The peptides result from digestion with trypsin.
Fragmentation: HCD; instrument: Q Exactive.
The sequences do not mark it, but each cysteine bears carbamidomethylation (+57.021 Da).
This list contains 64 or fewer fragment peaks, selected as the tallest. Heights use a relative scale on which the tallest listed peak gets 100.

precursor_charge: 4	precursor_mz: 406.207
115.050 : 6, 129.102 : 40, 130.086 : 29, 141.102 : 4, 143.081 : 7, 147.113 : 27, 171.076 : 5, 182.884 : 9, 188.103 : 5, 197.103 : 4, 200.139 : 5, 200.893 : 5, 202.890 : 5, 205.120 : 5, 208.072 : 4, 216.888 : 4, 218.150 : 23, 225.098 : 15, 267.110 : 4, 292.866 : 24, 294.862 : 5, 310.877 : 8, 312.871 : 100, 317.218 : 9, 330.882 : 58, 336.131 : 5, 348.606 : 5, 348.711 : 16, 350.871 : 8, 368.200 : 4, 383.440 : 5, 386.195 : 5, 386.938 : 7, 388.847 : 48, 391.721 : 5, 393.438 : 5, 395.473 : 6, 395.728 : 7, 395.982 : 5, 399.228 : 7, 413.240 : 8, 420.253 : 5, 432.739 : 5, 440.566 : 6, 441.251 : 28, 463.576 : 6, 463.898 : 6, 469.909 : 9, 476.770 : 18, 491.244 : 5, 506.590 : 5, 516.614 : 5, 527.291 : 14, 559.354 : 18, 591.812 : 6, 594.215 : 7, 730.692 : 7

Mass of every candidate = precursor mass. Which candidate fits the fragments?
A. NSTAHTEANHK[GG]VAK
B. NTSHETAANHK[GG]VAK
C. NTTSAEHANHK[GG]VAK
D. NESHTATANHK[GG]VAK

NTSHETAANHK[GG]VAK, option B. Tally of matched b and y ions: 7 for A, 10 for B, 6 for C and 7 for D.

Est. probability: 99%
Peak identities:
m/z 129.102: y1-H2O
m/z 130.086: y1-NH3
m/z 147.113: y1
m/z 188.103: a2
m/z 200.139: y2-H2O
m/z 218.150: y2
m/z 317.218: y3
m/z 348.711: y5(2+)
m/z 432.739: y7-NH3(2+)
m/z 440.566: y11(3+)
m/z 441.251: y7(2+)
m/z 476.770: y8(2+)
m/z 527.291: y9(2+)
m/z 559.354: y4
m/z 591.812: y10(2+)